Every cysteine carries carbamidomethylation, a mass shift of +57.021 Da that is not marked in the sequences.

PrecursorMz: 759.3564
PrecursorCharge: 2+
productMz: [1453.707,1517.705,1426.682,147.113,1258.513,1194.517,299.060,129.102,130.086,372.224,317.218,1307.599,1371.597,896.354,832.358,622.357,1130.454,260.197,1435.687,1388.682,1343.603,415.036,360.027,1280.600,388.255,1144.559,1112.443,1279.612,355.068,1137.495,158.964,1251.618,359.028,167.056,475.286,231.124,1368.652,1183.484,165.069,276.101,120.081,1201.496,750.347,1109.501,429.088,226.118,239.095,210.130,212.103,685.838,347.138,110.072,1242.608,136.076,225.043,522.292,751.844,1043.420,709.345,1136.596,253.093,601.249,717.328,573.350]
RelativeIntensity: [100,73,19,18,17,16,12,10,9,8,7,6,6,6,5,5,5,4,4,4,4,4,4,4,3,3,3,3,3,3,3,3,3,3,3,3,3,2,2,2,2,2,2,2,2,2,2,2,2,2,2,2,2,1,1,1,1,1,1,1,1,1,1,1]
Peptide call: M[+15.9949]QAYRDDFSAGIK
Probability correct: 0.99
Theoretical neutral mass: 1516.6980 Da | Matched intensity: 52% | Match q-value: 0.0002 | Protein match: histidine kinase (NVIE_026350, A0A060HK76) | Residues: 98-110 | Order taken from the database: Y4-D7
Matched peaks: immonium F = 120.081 | y1-H2O = 129.102 | y1-NH3 = 130.086 | immonium Y = 136.076 | y1 = 147.113 | b2-CH4SO = 212.103 | y2 = 260.197 | b2 = 276.101 | y3 = 317.218 | b3 = 347.138 | y4 = 388.255 | y5 = 475.286 | b10²⁺ = 601.249 | y6 = 622.357 | y12²⁺ = 685.838 | b6-CH4SO = 717.328 | precursor-H2O²⁺ = 750.347 | b7-CH4SO = 832.358 | b7 = 896.354 | b8 = 1043.420 | b9-H2O = 1112.443 | b9 = 1130.454 | b10-CH4SO = 1137.495 | b10-H2O = 1183.484 | b11-CH4SO = 1194.517 | b10 = 1201.496 | y11 = 1242.608 | b11 = 1258.513 | b12-CH4SO = 1307.599 | a12 = 1343.603 | b12 = 1371.597 | precursor = 1517.705

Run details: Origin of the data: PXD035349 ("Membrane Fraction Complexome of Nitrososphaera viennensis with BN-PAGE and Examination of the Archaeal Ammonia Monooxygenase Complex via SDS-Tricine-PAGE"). In terms of species, the sample is from Nitrososphaera viennensis EN76. Sample conditions: strain: EN76; material: membrane fraction; medium: freshwater medium with ammonium chloride and pyruvate; setting: continuous bioreactor culture; extract: n-dodecyl-beta-D-maltoside solubilised membrane proteins, gel bands. Digestion of the proteins employed trypsin. Which instrument? Q Exactive HF. These are deconvoluted peaks, so an ion of higher charge, the precursor included, can appear at its 1+ m/z.